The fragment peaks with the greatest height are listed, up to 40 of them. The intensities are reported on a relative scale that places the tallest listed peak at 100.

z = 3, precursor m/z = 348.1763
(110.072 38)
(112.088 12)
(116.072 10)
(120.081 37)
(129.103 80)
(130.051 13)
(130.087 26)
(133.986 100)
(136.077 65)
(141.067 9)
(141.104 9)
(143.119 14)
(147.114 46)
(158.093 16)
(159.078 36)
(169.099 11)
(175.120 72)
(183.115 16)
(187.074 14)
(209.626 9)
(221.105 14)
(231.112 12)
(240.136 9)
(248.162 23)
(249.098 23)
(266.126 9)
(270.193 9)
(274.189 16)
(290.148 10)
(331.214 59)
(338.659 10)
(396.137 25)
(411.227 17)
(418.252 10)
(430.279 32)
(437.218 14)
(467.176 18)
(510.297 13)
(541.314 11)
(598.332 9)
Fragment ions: imm. H 110.072; imm. R-NH3 112.088; y1-NH3+ 158.093; y1+ 175.120; b2-NH3+ 249.098; b2+ 266.126; y2+ 274.189; y3+ 331.214; b3-NH3+ 396.137; y4+ 430.279; b4-NH3+ 467.176; y5-H2O+ 541.314
Assignment: QHM(ox)AEVGVR
P(correct): 99%
Modified residues: oxidation on M3 | Error: +4.3 ppm | Explained intensity: 34% | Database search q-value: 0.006 | Residues whose order the peaks leave open: Q1-H2, M3-E5

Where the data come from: Origin (species): Bombyx mori. The sample: material: whole animal; time: egg, freshly laid (white); stage: egg. The proteins underwent trypsin digestion. Instrument = Orbitrap Exploris 480; fragmentation = HCD.